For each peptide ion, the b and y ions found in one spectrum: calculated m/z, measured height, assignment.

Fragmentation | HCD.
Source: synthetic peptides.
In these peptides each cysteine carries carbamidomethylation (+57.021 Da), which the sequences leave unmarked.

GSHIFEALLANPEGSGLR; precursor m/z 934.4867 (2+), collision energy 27
  mass=175.119, height=6 "y1"
  mass=282.120, height=60 "b3"
  mass=345.224, height=4 "y3"
  mass=395.204, height=59 "b4"
  mass=489.278, height=12 "y5"
  mass=542.272, height=26 "b5"
  mass=671.315, height=32 "b6"
  mass=715.373, height=57 "y7"
  mass=742.352, height=50 "b7"
  mass=829.416, height=66 "y8"
  mass=855.436, height=70 "b8"
  mass=862.460, height=21 "y16^2"
  mass=900.453, height=100 "y9"
  mass=905.976, height=2 "y17^2"
  mass=968.520, height=62 "b9"
  mass=1013.537, height=78 "y10"
  mass=1039.557, height=47 "b10"
  mass=1126.621, height=48 "y11"
  mass=1153.600, height=21 "b11"
  mass=1197.659, height=51 "y12"
  mass=1250.653, height=2 "b12"
  mass=1326.701, height=42 "y13"
  mass=1473.770, height=81 "y14"
  mass=1586.854, height=13 "y15"

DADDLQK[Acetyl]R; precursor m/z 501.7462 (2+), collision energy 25
  mass=175.119, height=16 "y1"
  mass=187.071, height=65 "b2"
  mass=293.687, height=6 "y4^2"
  mass=302.098, height=29 "b3"
  mass=345.224, height=34 "y2"
  mass=351.201, height=2 "y5^2"
  mass=408.714, height=22 "y6^2"
  mass=417.125, height=31 "b4"
  mass=444.233, height=7 "y7^2"
  mass=473.283, height=86 "y3"
  mass=530.209, height=13 "b5"
  mass=586.367, height=44 "y4"
  mass=658.268, height=3 "b6"
  mass=701.394, height=59 "y5"
  mass=816.421, height=100 "y6"
  mass=828.373, height=3 "b7"

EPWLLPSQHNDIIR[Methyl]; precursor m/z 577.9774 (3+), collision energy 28
  mass=189.135, height=4 "y1"
  mass=302.219, height=2 "y2"
  mass=391.219, height=3 "y6^2"
  mass=415.303, height=2 "y3"
  mass=455.249, height=2 "y7^2"
  mass=498.765, height=10 "y8^2"
  mass=530.330, height=2 "y4"
  mass=547.291, height=100 "y9^2"
  mass=603.833, height=43 "y10^2"
  mass=644.373, height=5 "y5"
  mass=660.375, height=8 "y11^2"
  mass=753.415, height=8 "y12^2"
  mass=781.432, height=8 "y6"
  mass=996.522, height=3 "y8"
  mass=1093.575, height=7 "y9"

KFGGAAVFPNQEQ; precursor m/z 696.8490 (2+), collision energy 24
  mass=147.076, height=52 "y1"
  mass=276.119, height=8 "y2"
  mass=276.171, height=3 "b2"
  mass=390.214, height=3 "b4"
  mass=461.251, height=7 "b5"
  mass=532.288, height=12 "b6"
  mass=559.293, height=21 "b11^2"
  mass=615.273, height=49 "y5"
  mass=623.814, height=36 "b12^2"
  mass=631.356, height=74 "b7"
  mass=762.342, height=42 "y6"
  mass=778.425, height=100 "b8"
  mass=875.477, height=4 "b9"
  mass=989.520, height=16 "b10"
  mass=1117.579, height=20 "b11"
  mass=1246.621, height=25 "b12"

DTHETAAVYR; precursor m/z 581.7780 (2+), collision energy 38
  mass=175.119, height=31 "y1"
  mass=217.082, height=2 "b2"
  mass=338.182, height=10 "y2"
  mass=354.141, height=30 "b3"
  mass=437.251, height=7 "y3"
  mass=473.741, height=37 "y8^2"
  mass=483.183, height=12 "b4"
  mass=508.288, height=16 "y4"
  mass=524.265, height=4 "y9^2"
  mass=579.325, height=31 "y5"
  mass=584.231, height=4 "b5"
  mass=655.268, height=3 "b6"
  mass=680.373, height=100 "y6"
  mass=726.305, height=4 "b7"
  mass=809.415, height=100 "y7"
  mass=946.474, height=10 "y8"

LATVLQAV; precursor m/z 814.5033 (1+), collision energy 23
  mass=286.176, height=5 "b3"
  mass=317.182, height=32 "y3"
  mass=385.245, height=36 "b4"
  mass=430.266, height=40 "y4"
  mass=498.329, height=43 "b5"
  mass=529.334, height=8 "y5"
  mass=626.387, height=77 "b6"
  mass=630.382, height=12 "y6"
  mass=697.424, height=100 "b7"

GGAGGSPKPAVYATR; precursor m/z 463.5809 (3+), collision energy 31
  mass=115.050, height=14 "b2"
  mass=175.119, height=12 "y1"
  mass=186.087, height=17 "b3"
  mass=243.109, height=5 "b4"
  mass=255.637, height=8 "y4^2"
  mass=276.167, height=8 "y2"
  mass=300.130, height=2 "b5"
  mass=305.171, height=1 "y5^2"
  mass=347.204, height=28 "y3"
  mass=389.216, height=16 "y7^2"
  mass=453.264, height=6 "y8^2"
  mass=501.790, height=18 "y9^2"
  mass=510.267, height=54 "y4"
  mass=545.306, height=11 "y10^2"
  mass=573.817, height=13 "y11^2"
  mass=602.328, height=95 "y12^2"
  mass=609.336, height=14 "y5"
  mass=612.310, height=2 "b8"
  mass=637.846, height=18 "y13^2"
  mass=666.357, height=7 "y14^2"
  mass=680.373, height=10 "y6"
  mass=777.425, height=100 "y7"
  mass=780.400, height=6 "b10"
  mass=879.468, height=4 "b11"
  mass=905.520, height=5 "y8"
  mass=1002.573, height=4 "y9"